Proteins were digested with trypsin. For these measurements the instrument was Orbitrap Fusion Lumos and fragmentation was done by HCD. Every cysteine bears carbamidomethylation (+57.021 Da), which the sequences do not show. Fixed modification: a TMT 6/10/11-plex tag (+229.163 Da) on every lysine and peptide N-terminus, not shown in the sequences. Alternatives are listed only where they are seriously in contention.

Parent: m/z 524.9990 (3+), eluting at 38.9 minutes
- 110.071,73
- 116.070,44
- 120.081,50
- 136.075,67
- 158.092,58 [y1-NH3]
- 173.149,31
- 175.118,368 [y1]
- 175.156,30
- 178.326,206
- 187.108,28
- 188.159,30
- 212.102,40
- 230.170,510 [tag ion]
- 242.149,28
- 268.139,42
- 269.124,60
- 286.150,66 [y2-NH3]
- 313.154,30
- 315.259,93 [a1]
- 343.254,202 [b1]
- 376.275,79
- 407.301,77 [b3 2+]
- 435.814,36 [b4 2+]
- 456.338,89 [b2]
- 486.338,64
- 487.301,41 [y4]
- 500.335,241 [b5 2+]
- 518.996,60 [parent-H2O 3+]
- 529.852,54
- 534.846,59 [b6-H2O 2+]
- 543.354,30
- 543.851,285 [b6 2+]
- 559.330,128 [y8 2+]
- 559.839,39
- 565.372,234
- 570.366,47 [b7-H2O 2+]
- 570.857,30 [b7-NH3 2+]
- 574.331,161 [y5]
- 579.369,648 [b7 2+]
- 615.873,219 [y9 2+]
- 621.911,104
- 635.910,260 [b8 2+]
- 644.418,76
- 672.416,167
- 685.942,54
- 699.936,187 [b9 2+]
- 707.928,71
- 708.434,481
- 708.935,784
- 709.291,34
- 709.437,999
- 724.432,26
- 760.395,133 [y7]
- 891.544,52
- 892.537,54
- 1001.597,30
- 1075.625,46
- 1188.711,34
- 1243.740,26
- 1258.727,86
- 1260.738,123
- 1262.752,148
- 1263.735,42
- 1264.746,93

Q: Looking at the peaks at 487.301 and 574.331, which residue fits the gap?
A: The gap equals 87.030 and corresponds to serine (S), which has a residue mass of 87.032.

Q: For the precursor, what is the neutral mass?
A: It is 1571.975 Da, since (m/z − 1.00728) × 3 gives that value.

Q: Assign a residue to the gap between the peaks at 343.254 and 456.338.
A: Observed 113.084, residue mass 113.084, matched to leucine or isoleucine (L/I).

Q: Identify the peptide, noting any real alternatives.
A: LLKGESALQR (very strong)

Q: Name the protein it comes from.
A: Arf-GAP with coiled-coil, ANK repeat and PH domain-containing protein 2 (ACAP2, Q15057), residues 395 to 404.

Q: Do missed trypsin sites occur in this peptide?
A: Yes: after K3 (1 in all).

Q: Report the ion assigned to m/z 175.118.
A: Peak at m/z 175.118, assigned y1: the last residue (R), charge 1+.

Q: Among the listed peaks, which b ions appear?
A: b1, b2, b3, b4, b5, b6, b7, b8 and b9.